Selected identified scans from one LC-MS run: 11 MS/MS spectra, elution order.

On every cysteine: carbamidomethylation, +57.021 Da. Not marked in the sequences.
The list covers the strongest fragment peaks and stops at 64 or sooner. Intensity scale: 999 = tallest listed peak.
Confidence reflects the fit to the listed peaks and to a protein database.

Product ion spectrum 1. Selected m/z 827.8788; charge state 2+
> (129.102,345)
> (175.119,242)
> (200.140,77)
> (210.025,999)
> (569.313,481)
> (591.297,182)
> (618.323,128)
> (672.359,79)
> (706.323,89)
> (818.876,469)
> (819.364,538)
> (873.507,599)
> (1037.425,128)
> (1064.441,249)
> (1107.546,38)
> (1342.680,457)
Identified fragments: y1 175.119 | y4 591.297 | y5 706.323 | y8 1037.425 | b6 618.323 | b10 1064.441 | a2 129.102 | a3 200.140 | parent-H2O++ 818.876 | parent-NH3++ 819.364
Shortlist:
1) GVAKFDSEDDMERR - 0.90
Monoisotopic mass: 1653.7417 Da
Intensity explained: 48%
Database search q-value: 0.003
Neutral mass: 1653.743 Da

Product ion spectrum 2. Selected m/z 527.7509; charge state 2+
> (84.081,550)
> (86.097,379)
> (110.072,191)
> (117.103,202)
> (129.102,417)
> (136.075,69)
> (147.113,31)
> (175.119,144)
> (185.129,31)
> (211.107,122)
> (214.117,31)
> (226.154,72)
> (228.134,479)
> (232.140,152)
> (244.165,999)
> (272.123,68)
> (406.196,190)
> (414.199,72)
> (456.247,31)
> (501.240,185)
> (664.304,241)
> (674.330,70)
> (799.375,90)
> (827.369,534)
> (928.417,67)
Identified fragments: y1 175.119 | y2 232.140 | y5 501.240 | y6 664.304 | y7 827.369 | b2 228.134 | b2-NH3 211.107 | imm Y 136.075
Shortlist:
1) VQYYGPDGR - 0.99
Monoisotopic mass: 1053.4880 Da
Intensity explained: 36%
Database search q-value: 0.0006
Neutral mass: 1053.487 Da

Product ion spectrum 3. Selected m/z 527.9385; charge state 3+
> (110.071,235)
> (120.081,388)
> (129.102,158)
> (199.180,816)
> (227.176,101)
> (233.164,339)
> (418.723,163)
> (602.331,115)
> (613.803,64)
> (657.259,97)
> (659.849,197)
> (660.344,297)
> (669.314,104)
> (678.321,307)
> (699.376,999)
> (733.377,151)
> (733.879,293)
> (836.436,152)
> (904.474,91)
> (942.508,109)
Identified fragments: y5 602.331 | y6 699.376 | y7 836.436 | y7++ 418.723 | y11++ 613.803 | y12++ 678.321 | b2 227.176 | y12-H2O++ 669.314 | a2 199.180 | imm H 110.071 | imm F 120.081
Shortlist:
1) LIEGDAFHPAENIR - 0.90
Monoisotopic mass: 1580.7947 Da
Intensity explained: 67%
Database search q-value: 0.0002
Neutral mass: 1580.794 Da

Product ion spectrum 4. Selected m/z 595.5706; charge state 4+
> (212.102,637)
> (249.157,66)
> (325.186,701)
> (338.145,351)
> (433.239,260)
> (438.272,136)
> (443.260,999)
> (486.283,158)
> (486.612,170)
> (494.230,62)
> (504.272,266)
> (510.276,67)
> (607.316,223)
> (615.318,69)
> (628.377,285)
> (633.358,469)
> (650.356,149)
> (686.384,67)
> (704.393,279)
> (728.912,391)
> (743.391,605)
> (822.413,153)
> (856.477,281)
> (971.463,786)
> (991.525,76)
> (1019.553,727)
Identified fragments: y4 443.260 | y6 628.377 | y7 743.391 | y8 856.477 | y9 1019.553 | y9++ 510.276 | y13++ 728.912 | y13+++ 486.283 | b3 338.145 | b5 494.230 | b6 607.316 | b9 822.413 | b13-H2O++ 615.318 | PN internal 212.102 | PNL internal 325.186 | PNLI internal 438.272
Shortlist:
1) EAHVGLTGGTPNLIYIDGKPAQK - 0.90
Monoisotopic mass: 2378.2594 Da
Intensity explained: 69%
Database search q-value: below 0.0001
Neutral mass: 2378.253 Da

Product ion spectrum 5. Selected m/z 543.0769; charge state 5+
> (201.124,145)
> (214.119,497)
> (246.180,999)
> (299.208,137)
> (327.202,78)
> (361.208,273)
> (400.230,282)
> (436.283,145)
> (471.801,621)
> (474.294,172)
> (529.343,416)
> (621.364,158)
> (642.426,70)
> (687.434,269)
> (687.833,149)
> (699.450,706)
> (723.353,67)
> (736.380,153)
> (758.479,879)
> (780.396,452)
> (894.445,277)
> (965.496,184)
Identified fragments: y2 246.180 | y3 361.208 | y4 474.294 | y5 621.364 | y6 736.380 | y8 894.445 | y9 965.496 | y20+++ 780.396 | RDK internal 400.230
Shortlist:
1) TASLWSNHAERDKHIASADFLDVK - 0.90
Monoisotopic mass: 2710.3463 Da
Intensity explained: 41%
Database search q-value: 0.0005
Neutral mass: 2710.348 Da

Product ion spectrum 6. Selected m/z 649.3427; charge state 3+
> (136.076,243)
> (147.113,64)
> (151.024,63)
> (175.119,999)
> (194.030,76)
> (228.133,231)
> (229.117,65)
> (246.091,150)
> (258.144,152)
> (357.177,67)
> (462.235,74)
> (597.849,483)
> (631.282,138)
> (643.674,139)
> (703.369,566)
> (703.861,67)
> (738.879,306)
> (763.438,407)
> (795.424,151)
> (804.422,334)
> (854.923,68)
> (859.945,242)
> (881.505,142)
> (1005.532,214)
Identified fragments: y1 147.113 | y3 462.235 | y6 703.369 | y7 804.422 | y13++ 738.879 | y14++ 795.424 | y15++ 859.945 | b3 228.133 | b4 357.177 | b10 1005.532 | y2-H2O 258.144 | parent-NH3+++ 643.674 | VE internal 229.117
Shortlist:
1) AGVELAHDVLHTGLAWEK - 0.90
Monoisotopic mass: 1945.0058 Da
Intensity explained: 48%
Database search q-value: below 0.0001
Neutral mass: 1945.006 Da

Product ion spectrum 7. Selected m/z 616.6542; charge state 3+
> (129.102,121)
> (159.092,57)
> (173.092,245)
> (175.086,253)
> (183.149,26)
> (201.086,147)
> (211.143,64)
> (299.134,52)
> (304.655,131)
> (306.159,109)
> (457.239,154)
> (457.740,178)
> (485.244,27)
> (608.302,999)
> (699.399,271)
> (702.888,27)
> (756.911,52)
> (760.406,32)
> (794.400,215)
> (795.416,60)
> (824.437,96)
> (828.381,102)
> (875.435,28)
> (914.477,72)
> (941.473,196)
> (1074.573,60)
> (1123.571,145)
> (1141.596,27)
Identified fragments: y5 608.302 | y5++ 304.655 | y7 794.400 | y12++ 702.888 | y13++ 760.406 | y14++ 824.437 | b2 201.086 | b7 828.381 | b8 941.473 | y1-H2O 129.102 | b10-H2O 1123.571 | a2 173.092 | PSN internal 299.134
Shortlist:
1) AEQDLRDLLSVPSNYK - 0.99
Monoisotopic mass: 1846.9425 Da
Intensity explained: 64%
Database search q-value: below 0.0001
Neutral mass: 1846.941 Da

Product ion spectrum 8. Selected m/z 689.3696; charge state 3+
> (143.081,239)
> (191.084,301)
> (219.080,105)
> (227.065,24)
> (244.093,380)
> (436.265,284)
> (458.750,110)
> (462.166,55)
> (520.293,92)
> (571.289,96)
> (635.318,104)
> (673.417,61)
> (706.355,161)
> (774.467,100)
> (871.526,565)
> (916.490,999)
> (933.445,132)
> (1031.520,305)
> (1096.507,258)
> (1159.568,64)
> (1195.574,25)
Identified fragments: y6 673.417 | y7 774.467 | y8 871.526 | y8++ 436.265 | b8 933.445 | b9 1096.507 | b10 1195.574
Shortlist:
1) FGEYVHSLYVPTSLNLVK - 0.90
Monoisotopic mass: 2065.0884 Da
Intensity explained: 32%
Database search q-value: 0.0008
Neutral mass: 2065.087 Da
Probably co-isolated: SMQDPLADMLTR (2+), giving b2 219.080 | b4 462.166 | y4 520.293 | y5 635.318 | y6 706.355 | y8 916.490 | y9 1031.520 | y10 1159.568

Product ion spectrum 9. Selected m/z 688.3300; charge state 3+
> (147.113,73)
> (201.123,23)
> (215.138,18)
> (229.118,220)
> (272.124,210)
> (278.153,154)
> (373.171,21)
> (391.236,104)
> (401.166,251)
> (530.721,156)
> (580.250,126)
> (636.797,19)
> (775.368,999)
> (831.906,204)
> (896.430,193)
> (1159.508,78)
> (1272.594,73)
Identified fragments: y1 147.113 | y2 278.153 | y3 391.236 | y12++ 775.368 | y13++ 831.906 | y14++ 896.430 | b3 272.124 | b4 401.166 | a4 373.171 | VE-CO internal 201.123 | VE internal 229.118
Shortlist:
1) GDVEIPWDRMDMQVLMK - 0.90
Monoisotopic mass: 2061.9686 Da
Intensity explained: 84%
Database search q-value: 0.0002
Neutral mass: 2061.968 Da

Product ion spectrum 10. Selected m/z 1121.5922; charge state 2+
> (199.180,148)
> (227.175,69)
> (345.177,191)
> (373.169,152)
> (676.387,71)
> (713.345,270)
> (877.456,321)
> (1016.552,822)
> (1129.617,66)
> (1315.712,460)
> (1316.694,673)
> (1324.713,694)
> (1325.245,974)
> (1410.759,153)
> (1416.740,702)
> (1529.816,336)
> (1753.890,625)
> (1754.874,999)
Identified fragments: y6 676.387 | y9 1016.552 | y10 1129.617 | y12 1315.712 | y13 1416.740 | y14 1529.816 | b7 713.345 | DLGS internal 373.169
Shortlist:
1) AVDEVQALTADLPKDLGSMLR - 0.90
Monoisotopic mass: 2241.1675 Da
Intensity explained: 37%
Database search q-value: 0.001
Neutral mass: 2241.170 Da

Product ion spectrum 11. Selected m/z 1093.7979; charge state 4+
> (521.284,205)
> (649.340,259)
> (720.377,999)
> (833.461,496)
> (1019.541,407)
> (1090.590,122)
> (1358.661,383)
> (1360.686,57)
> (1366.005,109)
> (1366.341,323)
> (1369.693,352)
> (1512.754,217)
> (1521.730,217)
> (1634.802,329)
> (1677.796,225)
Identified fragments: y4 521.284 | y5 649.340 | y6 720.377 | y7 833.461 | y8 1019.541 | y9 1090.590 | y24++ 1369.693 | y35+++ 1366.005 | b11 1358.661 | b12 1521.730 | b13 1634.802 | y24-H2O++ 1360.686 | y35+++ iso1 1366.341
Shortlist:
1) LYPEELTEHFVYLPEVTLEQLGDHAVMQAWLAQFQAR - 0.90
Monoisotopic mass: 4371.1674 Da
Intensity explained: 91%
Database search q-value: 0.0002
Neutral mass: 4371.162 Da

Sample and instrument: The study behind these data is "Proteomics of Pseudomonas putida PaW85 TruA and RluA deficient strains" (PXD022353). The sample originates from Pseudomonas putida KT2440. Sample details: strain: PaW85 (KT2440 isogenic); material: whole cells; genotype: wild type; medium: M9 glucose + casamino acids; time: mid-log phase. Proteolysis: trypsin. The experiment used LTQ Orbitrap XL as its mass spectrometer.